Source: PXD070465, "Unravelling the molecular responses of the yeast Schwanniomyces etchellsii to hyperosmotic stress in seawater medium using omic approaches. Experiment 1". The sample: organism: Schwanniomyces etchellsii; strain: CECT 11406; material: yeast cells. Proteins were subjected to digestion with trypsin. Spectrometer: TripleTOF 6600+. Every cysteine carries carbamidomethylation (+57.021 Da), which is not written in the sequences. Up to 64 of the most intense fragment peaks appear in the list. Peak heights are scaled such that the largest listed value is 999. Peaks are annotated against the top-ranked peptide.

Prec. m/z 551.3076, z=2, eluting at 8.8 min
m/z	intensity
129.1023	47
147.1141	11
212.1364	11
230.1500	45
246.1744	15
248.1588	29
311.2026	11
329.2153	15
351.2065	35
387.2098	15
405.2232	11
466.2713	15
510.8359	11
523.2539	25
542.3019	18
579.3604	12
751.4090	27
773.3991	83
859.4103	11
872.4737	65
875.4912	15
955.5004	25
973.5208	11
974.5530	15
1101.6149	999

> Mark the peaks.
{"147.11": "y1+", "351.21": "y3+", "523.25": "y5+", "773.40": "y7+", "872.47": "y8+", "230.15": "b2+", "329.22": "b3+", "466.27": "b4+", "579.36": "b5+", "751.41": "b7+", "955.50": "b9+", "129.10": "y1-H2O+", "212.14": "b2-H2O+", "311.20": "b3-H2O+", "542.30": "parent-H2O++"}

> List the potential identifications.
TKVHIGDGFK
Assignment confidence: confident, 99%
Not ruled out: -

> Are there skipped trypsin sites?
The number of missed sites is 1: after K2.

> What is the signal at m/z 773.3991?
The ion at m/z 773.3991 is y7+, corresponding to the last 7 residues (HIGDGFK), charge 1+.

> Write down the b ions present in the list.
b2, b3, b4, b5, b7 and b9.

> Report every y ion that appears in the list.
y1, y3, y5, y7 and y8.